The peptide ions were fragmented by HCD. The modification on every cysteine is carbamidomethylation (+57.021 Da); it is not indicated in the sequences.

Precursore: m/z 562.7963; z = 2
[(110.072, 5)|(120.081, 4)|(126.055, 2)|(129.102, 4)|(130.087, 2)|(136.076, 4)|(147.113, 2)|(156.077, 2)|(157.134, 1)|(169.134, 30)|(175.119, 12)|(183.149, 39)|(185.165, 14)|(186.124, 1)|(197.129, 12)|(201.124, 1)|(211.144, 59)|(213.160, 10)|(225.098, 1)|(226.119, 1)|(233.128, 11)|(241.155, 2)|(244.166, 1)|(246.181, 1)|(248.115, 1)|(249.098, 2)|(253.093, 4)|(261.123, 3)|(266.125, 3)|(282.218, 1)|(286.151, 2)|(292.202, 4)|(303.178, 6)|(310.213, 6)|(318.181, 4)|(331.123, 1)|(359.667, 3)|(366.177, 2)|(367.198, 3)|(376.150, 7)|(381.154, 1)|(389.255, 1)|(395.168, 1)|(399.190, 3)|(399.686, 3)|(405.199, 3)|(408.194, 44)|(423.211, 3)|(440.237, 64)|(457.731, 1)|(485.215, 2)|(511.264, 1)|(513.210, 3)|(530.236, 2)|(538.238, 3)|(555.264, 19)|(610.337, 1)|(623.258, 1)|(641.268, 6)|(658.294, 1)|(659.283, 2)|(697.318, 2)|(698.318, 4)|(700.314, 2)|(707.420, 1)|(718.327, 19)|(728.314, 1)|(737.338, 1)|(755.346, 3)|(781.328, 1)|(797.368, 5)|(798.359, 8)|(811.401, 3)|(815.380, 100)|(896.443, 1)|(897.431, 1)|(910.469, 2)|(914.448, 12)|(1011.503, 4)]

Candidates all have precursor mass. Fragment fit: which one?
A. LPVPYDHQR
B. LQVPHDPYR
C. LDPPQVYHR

Selected: A, LPVPYDHQR. Matched b and y ions per candidate: 13 for A, 2 for B and 2 for C.

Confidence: confident
Fragment assignments: 110.072 -> imm. H; 136.076 -> imm. Y; 169.134 -> int(PV-28); 175.119 -> y1; 183.149 -> a2; 197.129 -> int(PV); 211.144 -> b2; 225.098 -> int(DH-28); 233.128 -> int(PY-28); 253.093 -> int(DH); 261.123 -> int(PY); 266.125 -> int(HQ); 282.218 -> a3; 286.151 -> y2-17; 292.202 -> b3-18; 303.178 -> y2; 310.213 -> b3; 359.667 -> y5^2; 376.150 -> int(PYD); 381.154 -> int(DHQ); 389.255 -> b4-18; 399.190 -> y6-18^2; 408.194 -> y6^2; 423.211 -> y3-17; 440.237 -> y3; 457.731 -> y7^2; 513.210 -> int(PYDH); 538.238 -> y4-17; 555.264 -> y4; 641.268 -> int(PYDHQ); 700.314 -> y5-18; 718.327 -> y5; 797.368 -> y6-18; 798.359 -> y6-17; 815.380 -> y6; 896.443 -> y7-18; 914.448 -> y7; 1011.503 -> y8